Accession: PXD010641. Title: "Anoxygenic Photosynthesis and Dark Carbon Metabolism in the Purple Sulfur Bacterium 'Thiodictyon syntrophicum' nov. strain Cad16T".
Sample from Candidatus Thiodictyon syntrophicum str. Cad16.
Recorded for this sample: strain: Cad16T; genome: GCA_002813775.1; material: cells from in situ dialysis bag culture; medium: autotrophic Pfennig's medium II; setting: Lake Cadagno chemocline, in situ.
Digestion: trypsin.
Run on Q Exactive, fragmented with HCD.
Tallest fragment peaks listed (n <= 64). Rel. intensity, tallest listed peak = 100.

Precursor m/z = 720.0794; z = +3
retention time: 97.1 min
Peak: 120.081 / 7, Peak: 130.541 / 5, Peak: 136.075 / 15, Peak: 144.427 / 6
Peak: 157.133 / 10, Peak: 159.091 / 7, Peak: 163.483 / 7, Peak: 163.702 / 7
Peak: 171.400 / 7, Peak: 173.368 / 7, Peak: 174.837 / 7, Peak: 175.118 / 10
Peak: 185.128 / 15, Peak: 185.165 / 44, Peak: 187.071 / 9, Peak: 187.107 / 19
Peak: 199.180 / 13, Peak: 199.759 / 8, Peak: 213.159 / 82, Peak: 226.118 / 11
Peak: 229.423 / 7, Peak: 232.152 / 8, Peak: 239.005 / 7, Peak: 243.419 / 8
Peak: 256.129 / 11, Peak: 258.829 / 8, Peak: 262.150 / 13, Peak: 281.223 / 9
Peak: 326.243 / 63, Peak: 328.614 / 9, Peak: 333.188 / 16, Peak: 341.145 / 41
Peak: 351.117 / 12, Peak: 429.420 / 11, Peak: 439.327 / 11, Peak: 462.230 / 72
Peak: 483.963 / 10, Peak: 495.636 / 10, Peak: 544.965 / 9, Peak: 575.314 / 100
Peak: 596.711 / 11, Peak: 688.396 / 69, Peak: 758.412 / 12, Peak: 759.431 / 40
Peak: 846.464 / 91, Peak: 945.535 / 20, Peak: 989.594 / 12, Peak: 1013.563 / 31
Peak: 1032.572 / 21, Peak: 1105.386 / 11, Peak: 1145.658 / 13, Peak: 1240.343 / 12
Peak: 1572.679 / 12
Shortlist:
1) VLLLPQDYALSVSALIEASR | 99%
Modifications: none | Precursor error: +5.5 ppm | Bond coverage: 14 of 19 | Source protein: Uncharacterized protein (THSYN_15405, A0A2K8U9B9) | Taxon: Candidatus Thiodictyon | Order not fixed by the main ion series: V1-L2, P5-A9
Explained peaks: 136.075 imm. Y, 157.133 int AL-CO, 175.118 y1, 185.128 int AL, 185.165 a2, 187.107 int SV, 213.159 b2, 226.118 int PQ, 262.150 y2, 326.243 b3, 333.188 y3, 341.145 int PQD, 439.327 b4, 462.230 y4, 575.314 y5, 688.396 y6, 759.431 y7, 846.464 y8, 945.535 y9, 1013.563 b9, 1032.572 y10, 1145.658 y11